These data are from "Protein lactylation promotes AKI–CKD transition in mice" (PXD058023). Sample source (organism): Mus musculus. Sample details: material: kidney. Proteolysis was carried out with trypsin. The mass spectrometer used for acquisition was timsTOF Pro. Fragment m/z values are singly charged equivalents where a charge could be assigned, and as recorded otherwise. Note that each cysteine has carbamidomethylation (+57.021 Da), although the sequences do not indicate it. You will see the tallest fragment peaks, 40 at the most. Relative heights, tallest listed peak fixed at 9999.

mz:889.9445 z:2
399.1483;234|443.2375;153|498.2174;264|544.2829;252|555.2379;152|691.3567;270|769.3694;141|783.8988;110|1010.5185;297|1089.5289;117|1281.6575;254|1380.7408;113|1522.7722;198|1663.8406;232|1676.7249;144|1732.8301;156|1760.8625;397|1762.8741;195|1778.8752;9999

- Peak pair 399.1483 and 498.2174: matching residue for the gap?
  The separation is 99.0691, consistent with valine (V) at residue mass 99.0684.

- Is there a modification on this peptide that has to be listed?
  Yes, it is modified: hydroxyisobutyrylation on K7.

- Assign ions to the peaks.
  443.24: y4
544.28: y5
691.36: y6
1010.52: y9
1281.66: y11
1380.74: y12
783.90: y14^2
1663.84: y15
399.15: b4
498.22: b5
555.24: b6
769.37: b7
1778.88: parent

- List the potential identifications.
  {"DPDAVGK[hydroxyisobutyryl]TFAFTGPNR": 0.90}

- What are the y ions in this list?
  y4, y5, y6, y9, y11, y12, y14 and y15.

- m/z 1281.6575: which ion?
  Peak at m/z 1281.6575, assigned y11: the last 11 residues (GKTFAFTGPNR), charge 1+.

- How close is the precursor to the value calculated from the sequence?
  The theoretical value, m/z 889.9390, yields a relative error of +6.1 ppm.